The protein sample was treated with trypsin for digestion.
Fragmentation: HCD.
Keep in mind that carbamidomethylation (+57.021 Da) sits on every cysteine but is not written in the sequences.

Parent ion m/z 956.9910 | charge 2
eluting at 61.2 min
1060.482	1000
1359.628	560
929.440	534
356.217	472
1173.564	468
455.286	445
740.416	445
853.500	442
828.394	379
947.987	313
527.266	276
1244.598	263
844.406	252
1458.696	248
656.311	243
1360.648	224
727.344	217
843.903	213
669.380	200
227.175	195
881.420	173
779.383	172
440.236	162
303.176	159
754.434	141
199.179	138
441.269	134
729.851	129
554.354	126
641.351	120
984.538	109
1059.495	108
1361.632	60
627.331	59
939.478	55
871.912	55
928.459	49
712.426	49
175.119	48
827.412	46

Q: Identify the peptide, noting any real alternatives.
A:
#1 IIEVVDAIMTTAQ(deam)SHQR (almost certain)

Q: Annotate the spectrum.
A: y1 175.119, a2 199.179, b2 227.175, y2 303.176, b3 356.217, y3 440.236, int. IEVV 441.269, b4 455.286, y4 527.266, b5 554.354, y5 656.311, b6 669.380, a7 712.426, y6 727.344, y13++ 729.851, b7 740.416, y14++ 779.383, y7 828.394, y15++ 843.903, y15++ 13C 844.406, b8 853.500, y8 929.440, precursor-H2O++ 947.987, b9 984.538, y9 1060.482, y10 1173.564, y11 1244.598, y12 1359.628, y13 1458.696